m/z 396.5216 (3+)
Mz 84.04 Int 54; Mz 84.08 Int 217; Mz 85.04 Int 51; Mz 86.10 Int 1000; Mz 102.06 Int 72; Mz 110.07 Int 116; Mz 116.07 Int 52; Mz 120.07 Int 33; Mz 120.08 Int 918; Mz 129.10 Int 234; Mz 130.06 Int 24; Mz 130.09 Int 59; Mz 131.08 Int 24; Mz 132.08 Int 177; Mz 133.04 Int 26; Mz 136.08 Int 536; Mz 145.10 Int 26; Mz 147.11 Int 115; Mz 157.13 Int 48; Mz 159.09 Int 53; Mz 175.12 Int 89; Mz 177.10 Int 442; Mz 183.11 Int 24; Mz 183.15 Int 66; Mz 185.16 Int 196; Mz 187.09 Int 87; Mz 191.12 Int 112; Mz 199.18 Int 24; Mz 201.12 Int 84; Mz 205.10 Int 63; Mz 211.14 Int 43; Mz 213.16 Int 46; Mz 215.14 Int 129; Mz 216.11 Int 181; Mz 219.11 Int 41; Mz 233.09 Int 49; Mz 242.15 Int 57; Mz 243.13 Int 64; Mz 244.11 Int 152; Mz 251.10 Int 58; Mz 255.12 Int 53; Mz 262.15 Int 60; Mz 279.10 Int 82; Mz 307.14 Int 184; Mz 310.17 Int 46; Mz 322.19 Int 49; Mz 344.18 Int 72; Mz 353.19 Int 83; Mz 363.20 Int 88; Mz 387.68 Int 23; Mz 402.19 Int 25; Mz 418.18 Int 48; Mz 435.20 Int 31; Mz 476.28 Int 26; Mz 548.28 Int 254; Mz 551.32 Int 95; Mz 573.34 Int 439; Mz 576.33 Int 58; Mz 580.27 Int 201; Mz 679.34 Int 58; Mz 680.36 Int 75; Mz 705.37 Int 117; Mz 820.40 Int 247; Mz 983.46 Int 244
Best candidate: GFYDEC(+57.02)LRK (firm)
Modified residues: carbamidomethylation on C6; Explained intensity: 57%; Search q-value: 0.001; Protein: Serine/threonine-protein phosphatase (NEMVEDRAFT_v1g195622, A7T2Q5); Protein positions: 129-137; Organism: Nematostella vectensis
Annotated peaks: 84.04 Imm-E-H2O, 84.08 Imm-K-NH3, 86.10 Imm-L/I, 102.06 Imm-E, 120.08 Imm-F, 129.10 y1-H2O, 130.09 y1-NH3, 133.04 Imm-C(cam), 136.08 Imm-Y, 147.11 y1, 177.10 a2, 187.09 b2-H2O, 205.10 b2, 251.10 int. YD-CO, 279.10 int. YD, 344.18 y5-H2O++, 353.19 y5++, 402.19 y6-NH3++, 576.33 y4, 705.37 y5, 820.40 y6, 983.46 y7

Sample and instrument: Sample source (organism): Nematostella vectensis. The protease here was trypsin. Analysis was carried out on Q Exactive. These are deconvoluted peaks, so an ion of higher charge, the precursor included, can appear at its 1+ m/z.